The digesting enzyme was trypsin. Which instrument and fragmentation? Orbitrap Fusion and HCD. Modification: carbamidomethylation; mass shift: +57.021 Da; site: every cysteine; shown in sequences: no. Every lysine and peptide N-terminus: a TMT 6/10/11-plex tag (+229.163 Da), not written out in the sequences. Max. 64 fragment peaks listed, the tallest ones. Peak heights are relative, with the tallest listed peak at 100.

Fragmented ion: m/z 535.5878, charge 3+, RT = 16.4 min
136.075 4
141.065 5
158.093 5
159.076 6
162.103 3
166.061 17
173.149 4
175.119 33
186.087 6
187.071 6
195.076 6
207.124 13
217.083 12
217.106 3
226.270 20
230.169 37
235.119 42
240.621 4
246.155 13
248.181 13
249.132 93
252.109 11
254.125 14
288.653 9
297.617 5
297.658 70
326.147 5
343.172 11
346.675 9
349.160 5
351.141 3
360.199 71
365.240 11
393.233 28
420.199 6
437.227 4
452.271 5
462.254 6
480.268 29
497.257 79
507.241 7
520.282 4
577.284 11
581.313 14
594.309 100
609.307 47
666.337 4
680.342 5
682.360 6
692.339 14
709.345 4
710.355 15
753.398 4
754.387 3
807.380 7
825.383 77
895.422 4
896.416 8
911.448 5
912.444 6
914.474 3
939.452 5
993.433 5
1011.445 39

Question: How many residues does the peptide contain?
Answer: Number of residues: 12.

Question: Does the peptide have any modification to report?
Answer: No modification to report.

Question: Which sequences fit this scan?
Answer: YSETDADPHNAR [secure]

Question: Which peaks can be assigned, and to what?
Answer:
136.075,imm(Y)
158.093,y1-NH3
159.076,int(DA-CO)
175.119,y1
186.087,int(NA)
187.071,int(DA)
207.124,int(PH-CO)
217.083,int(SE)
230.169,intact tag
235.119,int(PH)
240.621,y4-NH3²⁺
246.155,y2
249.132,y4²⁺
252.109,int(HN)
297.658,y5²⁺
343.172,y3-NH3
349.160,int(PHN)
360.199,y3
365.240,a1
393.233,b1
420.199,int(PHNA)
452.271,a2
462.254,b2-H2O
480.268,b2
497.257,y4
577.284,y5-NH3
581.313,a3
594.309,y5
609.307,b3
682.360,a4
692.339,b4-H2O
710.355,b4
825.383,b5
896.416,b6
993.433,b7-H2O
1011.445,b7

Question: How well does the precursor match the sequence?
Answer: That is an error of -0.9 ppm, since the calculated m/z is 535.5883.

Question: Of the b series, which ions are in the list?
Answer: b1, b2, b3, b4, b5, b6 and b7.